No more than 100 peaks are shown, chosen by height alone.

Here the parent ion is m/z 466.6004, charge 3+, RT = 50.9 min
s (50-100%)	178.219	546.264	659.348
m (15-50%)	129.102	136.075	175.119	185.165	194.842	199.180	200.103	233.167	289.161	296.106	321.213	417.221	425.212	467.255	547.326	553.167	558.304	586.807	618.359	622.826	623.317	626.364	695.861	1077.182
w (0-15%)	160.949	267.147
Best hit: K[GG]LAQALLEQGGR, 99%
Mods: a diglycine remnant of ubiquitin on K1; Formula: C59H104N20O19; Monoisotopic mass: 1396.7787 Da; Intensity explained: 26%; Backbone bonds with an ion: 6 of 11; Protein match: Ankyrin repeat and LEM domain-containing protein 2 (ANKLE2, Q86XL3); Organism: Homo sapiens; Neutral mass: 1396.779 Da; Residues whose order the peaks leave open: K1-A5
Identified fragments: y1 = 175.119 | y3 = 289.161 | y4 = 417.221 | y5 = 546.264 | b5 = 626.364 | y6 = 659.348

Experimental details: This sample is of Homo sapiens origin. Conditions of this sample: strain: HEK293T; material: cells; genotype: mysterin RING finger mutant (H4014N) overexpression; extract: K-ε-GG ubiquitin remnant peptide enrichment. Digestion enzyme: trypsin. Note that the data were acquired on Orbitrap Fusion Lumos with HCD fragmentation.